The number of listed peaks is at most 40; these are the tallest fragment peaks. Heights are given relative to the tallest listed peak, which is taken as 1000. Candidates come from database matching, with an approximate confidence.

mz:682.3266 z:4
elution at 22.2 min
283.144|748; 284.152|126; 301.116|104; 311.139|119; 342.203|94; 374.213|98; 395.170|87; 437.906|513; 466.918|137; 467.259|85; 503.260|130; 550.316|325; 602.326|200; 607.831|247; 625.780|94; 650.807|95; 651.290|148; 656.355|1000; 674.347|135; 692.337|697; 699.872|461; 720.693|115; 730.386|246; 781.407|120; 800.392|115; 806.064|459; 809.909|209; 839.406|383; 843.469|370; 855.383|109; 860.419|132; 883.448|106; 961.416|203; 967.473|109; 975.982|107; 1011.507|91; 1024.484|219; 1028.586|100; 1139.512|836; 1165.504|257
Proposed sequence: FYDAAHAGQFGYSPDAGKLQVEAQR (prob. 0.99)
Elemental formula: C122H176N34O38
Calculated mass: 2725.2885 Da
Matched intensity: 66%
Bond coverage: 17 of 24
Neutral mass: 2725.277 Da
Ions assigned: 656.355 y12++ | 283.144 a2 | 437.906 y12+++ | 699.872 y13++ | 806.064 y23+++ | 843.469 y7 | 550.316 y10++ | 1165.504 b11 | 607.831 y11++ | 730.386 y6 | 809.909 y15++ | 961.416 b9 | 602.326 y5 | 466.918 y13+++ | 860.419 y24+++ | 503.260 y4 | 781.407 y14++ | 311.139 b2 | 967.473 y18-NH3++ | 975.982 y18++ | 883.448 y16++ | 1028.586 y9 | 374.213 y3 | 1011.507 y19++ | 395.170 DAAH internal

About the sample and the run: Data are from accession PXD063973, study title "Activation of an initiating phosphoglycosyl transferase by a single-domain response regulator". organism=Myxococcus xanthus DK 1622. Sample details: strain: DK1622 background; material: cells. The protease here was trypsin. Instrument used: Orbitrap Exploris 480. Fragmentation used: HCD.